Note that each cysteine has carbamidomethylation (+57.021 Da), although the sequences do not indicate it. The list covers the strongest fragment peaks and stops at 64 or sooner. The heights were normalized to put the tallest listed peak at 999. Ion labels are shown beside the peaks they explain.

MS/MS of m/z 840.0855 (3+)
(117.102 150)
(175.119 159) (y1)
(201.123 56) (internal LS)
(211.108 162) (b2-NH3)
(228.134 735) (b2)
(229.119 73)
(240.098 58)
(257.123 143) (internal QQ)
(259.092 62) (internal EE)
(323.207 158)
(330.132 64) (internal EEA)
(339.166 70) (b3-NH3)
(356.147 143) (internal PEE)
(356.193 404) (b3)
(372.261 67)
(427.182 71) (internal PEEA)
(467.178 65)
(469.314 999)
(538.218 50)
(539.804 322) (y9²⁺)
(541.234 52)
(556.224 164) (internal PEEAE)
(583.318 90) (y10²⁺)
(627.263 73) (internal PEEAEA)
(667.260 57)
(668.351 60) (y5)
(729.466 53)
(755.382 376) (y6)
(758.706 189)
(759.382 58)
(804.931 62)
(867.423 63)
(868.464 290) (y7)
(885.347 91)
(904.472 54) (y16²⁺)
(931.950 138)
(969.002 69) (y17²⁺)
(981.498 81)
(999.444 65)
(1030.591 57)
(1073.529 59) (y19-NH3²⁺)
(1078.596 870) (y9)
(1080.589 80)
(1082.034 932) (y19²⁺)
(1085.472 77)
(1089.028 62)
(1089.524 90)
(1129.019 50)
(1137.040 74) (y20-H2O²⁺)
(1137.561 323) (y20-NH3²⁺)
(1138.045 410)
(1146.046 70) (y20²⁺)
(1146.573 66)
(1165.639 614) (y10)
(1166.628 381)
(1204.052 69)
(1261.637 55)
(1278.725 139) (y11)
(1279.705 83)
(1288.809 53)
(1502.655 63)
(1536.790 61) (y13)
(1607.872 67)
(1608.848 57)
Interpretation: VQQPEEAEAEELSPLLSNELHR
Probability correct: 99%
Other candidates: nothing close
Modifications: none | Formula: C107H172N30O40 | Monoisotopic mass: 2517.2347 Da | Explained intensity: 61% | Bonds covered: 12 of 21 | Taxon: Homo sapiens | Observed mass: 2517.235 Da | Order not shown by the fragments: V1-Q2, P4-E5, A7-A9, P14-L15, N18-H21

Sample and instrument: In terms of species, the sample is from Homo sapiens. Ion dissociation was performed by HCD.